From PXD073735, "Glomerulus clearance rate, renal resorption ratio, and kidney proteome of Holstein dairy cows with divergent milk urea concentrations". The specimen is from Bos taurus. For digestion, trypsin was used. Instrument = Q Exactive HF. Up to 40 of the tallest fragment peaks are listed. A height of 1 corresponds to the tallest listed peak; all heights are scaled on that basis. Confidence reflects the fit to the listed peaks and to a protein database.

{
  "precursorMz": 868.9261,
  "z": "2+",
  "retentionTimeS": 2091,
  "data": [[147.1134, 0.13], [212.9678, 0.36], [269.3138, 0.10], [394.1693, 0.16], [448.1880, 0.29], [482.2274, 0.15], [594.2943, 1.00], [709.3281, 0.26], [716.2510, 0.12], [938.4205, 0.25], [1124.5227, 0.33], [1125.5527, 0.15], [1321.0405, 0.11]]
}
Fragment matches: {"147.1134": "y1 +K", "594.2943": "y5", "709.3281": "y6 +D", "938.4205": "y8 +TQ", "1124.5227": "y10 +SV", "482.2274": "b6-H2O", "1125.5527": "b12-H2O", "448.1880": "internal PAC(+47.98)K"}
Sequence: GQGSVALSVTQDPAC(+47.98)KK (prob. 35%); else something unlisted (prob. 65%)
Measured neutral mass: 1735.838 Da